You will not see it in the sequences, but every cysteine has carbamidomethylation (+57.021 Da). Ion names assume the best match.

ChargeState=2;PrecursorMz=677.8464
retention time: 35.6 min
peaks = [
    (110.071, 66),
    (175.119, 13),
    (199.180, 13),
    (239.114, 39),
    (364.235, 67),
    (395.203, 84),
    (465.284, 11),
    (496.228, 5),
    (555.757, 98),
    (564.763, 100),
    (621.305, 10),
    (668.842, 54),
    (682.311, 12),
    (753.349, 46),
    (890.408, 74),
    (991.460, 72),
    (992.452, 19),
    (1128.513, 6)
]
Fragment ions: y1+ at 175.12 | y3+ at 395.20 | y6+ at 682.31 | y7+ at 753.35 | y8+ at 890.41 | y9+ at 991.46 | y9++ at 496.23 | y10+ at 1128.51 | y10++ at 564.76 | y11++ at 621.31 | b3+ at 364.24 | b4+ at 465.28 | y10-H2O++ at 555.76 | a2+ at 199.18 | precursor-H2O++ at 668.84 | int(HT) at 239.11 | H immonium at 110.07
Likeliest peptide: IIHTHATAN(deam)GYR
ID confidence: very high, 98%
Lower-ranked matches: none close
Theoretical neutral mass: 1353.6789 Da
Precursor error: -0.5 ppm
Intensity explained: 98%
Protein: Aldose-ketose isomerase (yihS, Q88P39)
Species: Pseudomonas putida
Observed mass: 1353.678 Da
Residues whose order the peaks leave open: T7-N9, G10-Y11

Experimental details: Source organism: Pseudomonas putida KT2440. The sample: strain: PaW85 (KT2440 isogenic); material: whole cells; genotype: rluA deletion; medium: M9 glucose + casamino acids; time: mid-log phase. The peptides result from digestion with trypsin. Spectra were acquired on LTQ Orbitrap XL.